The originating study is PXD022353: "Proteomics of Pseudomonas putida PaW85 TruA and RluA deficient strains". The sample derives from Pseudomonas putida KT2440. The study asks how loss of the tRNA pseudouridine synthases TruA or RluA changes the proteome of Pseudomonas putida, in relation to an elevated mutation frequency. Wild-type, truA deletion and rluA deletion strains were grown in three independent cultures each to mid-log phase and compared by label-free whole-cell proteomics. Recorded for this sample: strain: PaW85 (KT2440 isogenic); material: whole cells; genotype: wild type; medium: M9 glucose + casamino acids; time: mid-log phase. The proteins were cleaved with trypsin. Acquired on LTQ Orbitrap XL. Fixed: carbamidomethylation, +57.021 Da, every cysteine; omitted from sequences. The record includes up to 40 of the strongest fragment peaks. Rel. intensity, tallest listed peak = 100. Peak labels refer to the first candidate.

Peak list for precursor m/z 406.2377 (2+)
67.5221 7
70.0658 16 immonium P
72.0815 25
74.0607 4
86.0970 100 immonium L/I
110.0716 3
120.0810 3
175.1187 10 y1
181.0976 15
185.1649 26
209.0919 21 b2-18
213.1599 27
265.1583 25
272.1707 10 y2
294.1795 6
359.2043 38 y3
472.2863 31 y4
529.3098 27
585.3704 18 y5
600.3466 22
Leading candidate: EPILSPR
Assignment confidence: 0.98
Mods: none
Elemental formula: C36H62N10O11
Monoisotopic mass: 810.4600 Da
Precursor neutral mass: 810.461 Da
Order taken from the database: E1-P2